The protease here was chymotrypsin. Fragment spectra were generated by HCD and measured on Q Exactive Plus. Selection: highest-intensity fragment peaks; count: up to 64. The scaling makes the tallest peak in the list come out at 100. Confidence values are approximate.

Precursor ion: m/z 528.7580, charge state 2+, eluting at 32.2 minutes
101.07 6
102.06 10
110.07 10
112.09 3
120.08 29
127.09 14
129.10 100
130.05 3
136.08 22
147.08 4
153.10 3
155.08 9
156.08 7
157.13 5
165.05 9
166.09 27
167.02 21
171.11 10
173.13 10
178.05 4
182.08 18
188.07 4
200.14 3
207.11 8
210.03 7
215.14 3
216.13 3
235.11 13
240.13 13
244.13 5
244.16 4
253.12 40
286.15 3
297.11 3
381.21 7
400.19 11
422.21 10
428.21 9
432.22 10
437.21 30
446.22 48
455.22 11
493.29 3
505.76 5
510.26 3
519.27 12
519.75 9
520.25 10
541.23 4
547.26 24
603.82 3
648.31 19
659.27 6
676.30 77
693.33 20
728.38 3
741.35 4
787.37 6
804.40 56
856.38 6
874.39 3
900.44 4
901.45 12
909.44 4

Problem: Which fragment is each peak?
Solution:
m/z 102.06: immonium E
m/z 112.09: immonium R-17
m/z 120.08: immonium F
m/z 166.09: y1
m/z 216.13: internal KS
m/z 235.11: y2-18
m/z 253.12: y2
m/z 286.15: b2
m/z 381.21: y3
m/z 400.19: b3
m/z 437.21: b7-18^2+
m/z 446.22: b7^2+
m/z 510.26: y4
m/z 519.27: a4
m/z 519.75: p-18^2+
m/z 520.25: p-18^2+ isotope
m/z 547.26: b4
m/z 648.31: a5
m/z 659.27: b5-17
m/z 676.30: b5
m/z 787.37: b6-17
m/z 804.40: b6

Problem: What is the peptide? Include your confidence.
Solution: RENFEKSF
Reliability: very high

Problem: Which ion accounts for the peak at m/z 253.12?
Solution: At m/z 253.12: y2, corresponding to the last 2 residues (SF), charge 1+.

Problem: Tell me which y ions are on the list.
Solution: y1, y2, y3 and y4.